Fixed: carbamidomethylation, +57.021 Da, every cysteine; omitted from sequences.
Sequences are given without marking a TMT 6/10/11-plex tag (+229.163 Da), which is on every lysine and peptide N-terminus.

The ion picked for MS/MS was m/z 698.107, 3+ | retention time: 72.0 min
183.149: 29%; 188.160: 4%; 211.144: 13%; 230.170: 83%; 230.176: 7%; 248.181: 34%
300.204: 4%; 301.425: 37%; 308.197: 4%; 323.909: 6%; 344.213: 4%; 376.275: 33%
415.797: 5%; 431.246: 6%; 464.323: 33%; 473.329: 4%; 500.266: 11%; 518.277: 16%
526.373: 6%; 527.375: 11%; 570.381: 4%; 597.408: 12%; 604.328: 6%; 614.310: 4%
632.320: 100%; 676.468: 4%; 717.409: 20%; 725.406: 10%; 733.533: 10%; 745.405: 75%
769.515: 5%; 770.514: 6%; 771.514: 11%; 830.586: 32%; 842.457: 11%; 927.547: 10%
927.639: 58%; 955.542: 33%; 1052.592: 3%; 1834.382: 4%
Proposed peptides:
1) NSSNLPLPLPPKK, probability 99%
PTMs: only the fixed ones
Formula: C88[13C]12H169N20[15N]3O24
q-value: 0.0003
Protein match: Phosphatidylinositol 4,5-bisphosphate 3-kinase catalytic subunit beta isoform (Pik3cb, Q8BTI9)
Residues: 301-313
Organism: Mus musculus
Neutral mass: 2091.299 Da
Residues whose order the peaks leave open: none
Fragment assignments: 376.275 y1 | 733.533 y2 | 830.586 y3 | 415.797 y3 2+ | 927.639 y4 | 464.323 y4 2+ | 344.213 b1 | 431.246 b2 | 518.277 b3 | 632.320 b4 | 745.405 b5 | 842.457 b6 | 955.542 b7 | 1052.592 b8 | 500.266 b3-H2O | 614.310 b4-H2O | 604.328 a4 | 717.409 a5 | 927.547 a7 | 183.149 int. LP-CO | 211.144 int. LP | 308.197 int. PLP | 230.170 whole tag

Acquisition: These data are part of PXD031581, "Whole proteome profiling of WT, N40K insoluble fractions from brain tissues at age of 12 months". Sample organism: Mus musculus. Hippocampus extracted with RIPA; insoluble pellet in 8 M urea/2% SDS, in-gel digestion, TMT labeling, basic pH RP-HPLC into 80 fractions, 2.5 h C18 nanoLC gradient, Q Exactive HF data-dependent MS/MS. Conditions of this sample: run type: fraction series; material: hippocampus; time: 12 months of age; extract: RIPA-insoluble fraction (8 M urea, 2% SDS); tmt mix: wild type and N40K transgenic; fraction: 32. The protease here was trypsin. The mass spectrometer used was Q Exactive HF, with HCD as the fragmentation method.